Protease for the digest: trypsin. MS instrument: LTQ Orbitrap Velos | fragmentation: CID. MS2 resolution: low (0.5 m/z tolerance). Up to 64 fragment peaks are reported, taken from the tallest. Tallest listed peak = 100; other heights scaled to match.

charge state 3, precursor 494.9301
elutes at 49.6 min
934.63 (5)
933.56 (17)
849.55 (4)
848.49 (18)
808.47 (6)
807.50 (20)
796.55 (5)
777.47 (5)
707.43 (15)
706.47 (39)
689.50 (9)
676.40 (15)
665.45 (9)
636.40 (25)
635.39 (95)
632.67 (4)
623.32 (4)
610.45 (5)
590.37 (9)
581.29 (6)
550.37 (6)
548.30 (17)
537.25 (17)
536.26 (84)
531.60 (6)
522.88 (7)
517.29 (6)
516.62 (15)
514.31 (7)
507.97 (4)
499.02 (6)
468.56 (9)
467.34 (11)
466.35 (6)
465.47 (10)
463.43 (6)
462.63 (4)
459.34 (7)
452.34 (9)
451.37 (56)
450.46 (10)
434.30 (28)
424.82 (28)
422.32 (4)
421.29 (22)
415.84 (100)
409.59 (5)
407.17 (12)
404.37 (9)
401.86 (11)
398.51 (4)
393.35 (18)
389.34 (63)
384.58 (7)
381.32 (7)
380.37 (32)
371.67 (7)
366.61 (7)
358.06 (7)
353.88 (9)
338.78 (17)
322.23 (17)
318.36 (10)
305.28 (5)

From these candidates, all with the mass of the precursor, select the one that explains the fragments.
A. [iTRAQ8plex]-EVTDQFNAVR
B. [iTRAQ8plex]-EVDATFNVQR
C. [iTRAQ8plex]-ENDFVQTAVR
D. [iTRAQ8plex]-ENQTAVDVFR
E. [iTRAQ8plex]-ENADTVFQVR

D
Match counts for b and y ions: 4 for A, 3 for B, 3 for C, 15 for D and 5 for E.

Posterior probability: 0.99
Peak identities:
- 322.23: y_2
- 421.29: y_3
- 536.26: y_4
- 635.39: y_5
- 318.36: y_5²⁺
- 706.47: y_6
- 353.88: y_6²⁺
- 807.50: y_7
- 404.37: y_7²⁺
- 434.30: b_1
- 548.30: b_2
- 676.40: b_3
- 777.47: b_4
- 389.34: b_4²⁺
- 848.49: b_5
- 424.82: b_5²⁺
- 415.84: b_5-H2O²⁺
- 465.47: b_6-H2O²⁺
- 422.32: y_3 iso1
- 537.25: y_4 iso1
- 636.40: y_5 iso1
- 707.43: y_6 iso1
- 808.47: y_7 iso1
- 849.55: b_5 iso1